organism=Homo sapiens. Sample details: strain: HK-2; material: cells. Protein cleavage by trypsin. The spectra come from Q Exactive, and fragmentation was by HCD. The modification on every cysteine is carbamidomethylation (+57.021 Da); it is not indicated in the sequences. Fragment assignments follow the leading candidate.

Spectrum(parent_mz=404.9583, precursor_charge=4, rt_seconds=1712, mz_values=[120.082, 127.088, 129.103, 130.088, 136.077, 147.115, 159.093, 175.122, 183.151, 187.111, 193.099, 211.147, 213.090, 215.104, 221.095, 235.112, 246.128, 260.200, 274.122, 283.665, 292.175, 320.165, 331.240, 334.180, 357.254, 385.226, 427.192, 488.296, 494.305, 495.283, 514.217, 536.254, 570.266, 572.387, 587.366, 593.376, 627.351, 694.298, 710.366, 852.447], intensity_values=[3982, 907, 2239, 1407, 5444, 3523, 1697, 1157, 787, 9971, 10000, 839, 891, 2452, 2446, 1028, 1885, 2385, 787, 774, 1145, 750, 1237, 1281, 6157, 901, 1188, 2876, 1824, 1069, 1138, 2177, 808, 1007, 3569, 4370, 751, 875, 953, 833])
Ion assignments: y4 = 570.266; b3 = 385.226; b5 = 627.351; b2-NH3^2 = 127.088; imm. F = 120.082
Possible peptides:
1) IRDLEFCLEEHR (confidence 90%)
Formula: C69H109N21O22S
Calculated mass: 1615.7777 Da
Precursor mass error: +16.3 ppm
Matched intensity: 8%
Bonds covered: 3 of 11
Source protein: Liprin-beta-1 (PPFIBP1, Q86W92)
Protein's organism: Homo sapiens
Residues the ladder does not order: I1-D3, L4-E5, F6-L8, E9-R12